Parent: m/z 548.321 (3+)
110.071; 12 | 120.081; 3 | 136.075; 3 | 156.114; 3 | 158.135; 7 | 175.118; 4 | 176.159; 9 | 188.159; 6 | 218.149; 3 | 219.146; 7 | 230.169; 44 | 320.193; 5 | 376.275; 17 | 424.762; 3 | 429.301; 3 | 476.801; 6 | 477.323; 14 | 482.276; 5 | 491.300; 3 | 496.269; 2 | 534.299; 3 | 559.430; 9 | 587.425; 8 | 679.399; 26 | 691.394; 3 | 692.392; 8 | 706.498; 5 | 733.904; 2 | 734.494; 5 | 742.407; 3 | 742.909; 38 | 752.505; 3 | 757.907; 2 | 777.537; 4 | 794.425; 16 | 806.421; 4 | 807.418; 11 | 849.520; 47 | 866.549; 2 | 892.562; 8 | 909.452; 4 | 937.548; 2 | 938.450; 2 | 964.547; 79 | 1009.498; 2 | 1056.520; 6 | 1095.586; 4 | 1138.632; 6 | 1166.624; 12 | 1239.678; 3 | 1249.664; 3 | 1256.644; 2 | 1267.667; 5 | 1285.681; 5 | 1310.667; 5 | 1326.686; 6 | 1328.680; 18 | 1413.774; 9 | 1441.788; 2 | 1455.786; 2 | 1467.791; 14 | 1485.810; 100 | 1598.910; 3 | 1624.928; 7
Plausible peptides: {"(tmt)-K(tmt)FDDMATK(tmt)": "99%"}
Modified residues: a TMT 6/10/11-plex tag on the N-terminus, a TMT 6/10/11-plex tag on K1 and a TMT 6/10/11-plex tag on K8
Formula: C65[13C]12H126N13[15N]3O20S
Bond coverage: 7 of 7
Protein match: Tetratricopeptide repeat protein 30 (NEMVEDRAFT_v1g159517, A7RJI3)
Location: 364-371
Protein's organism: Nematostella vectensis
Neutral mass: 1641.941 Da
Order taken from the database: none
Annotated peaks:
120.081 imm F
230.169 cleaved tag
376.275 y1
477.323 y2
559.430 a1
587.425 b1
679.399 y4
706.498 a2
734.494 b2
794.425 y5
849.520 b3
909.452 y6
964.547 b4
1056.520 y7
1095.586 b5
1138.632 a6
1166.624 b6
1239.678 a7
1249.664 b7-18
1267.667 b7

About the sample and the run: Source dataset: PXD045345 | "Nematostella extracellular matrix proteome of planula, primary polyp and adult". Origin (species): Nematostella vectensis. Conditions of this sample: material: decellularized mesoglea (extracellular matrix). The sample was digested using trypsin. For these measurements the instrument was Q Exactive.